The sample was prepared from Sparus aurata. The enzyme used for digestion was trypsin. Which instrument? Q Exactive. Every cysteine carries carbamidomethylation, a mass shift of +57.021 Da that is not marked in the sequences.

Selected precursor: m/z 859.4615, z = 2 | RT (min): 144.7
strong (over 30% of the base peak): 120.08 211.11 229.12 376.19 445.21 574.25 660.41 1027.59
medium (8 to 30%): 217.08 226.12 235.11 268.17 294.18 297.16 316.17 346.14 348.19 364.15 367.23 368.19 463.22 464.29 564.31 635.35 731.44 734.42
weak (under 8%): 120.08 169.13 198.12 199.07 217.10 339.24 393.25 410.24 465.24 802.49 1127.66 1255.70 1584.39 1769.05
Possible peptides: {"[+42.0106]-SVFSEVPQAAPVAVFK": "99%"}
Molecular formula: C81H124N18O23
Theoretical neutral mass: 1716.9087 Da
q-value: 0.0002
From protein: Aspartate aminotransferase (GOT1, A0A671W439)
Location: 2-17
Taxon: Sparus aurata
Precursor neutral mass: 1716.908 Da
Stretches of unproven order: S1-V2, E5-V6, P7-Q8, P11-V12, F15-K16
Interpreted peaks:
y10 1027.59
b3 376.19
imm F 120.08
b4-H2O 445.21
y6 660.41
b2-H2O 211.11
b2 229.12
b5-H2O 574.25
internal PQAA 368.19
internal FSE-H2O 346.14
b4 463.22
internal PQA 297.16
internal APV 268.17
y2 294.18
a3 348.19
internal PQ 226.12
internal PVAV 367.23
internal SE 217.08
y7 731.44
internal FSE 364.15
internal PQAAPV 564.31
y4 464.29
internal FS 235.11
internal FS-H2O 217.10
y8 802.49
y3 393.25
y12 1255.70
internal PQ-CO 198.12
internal SE-H2O 199.07
internal PQAAP 465.24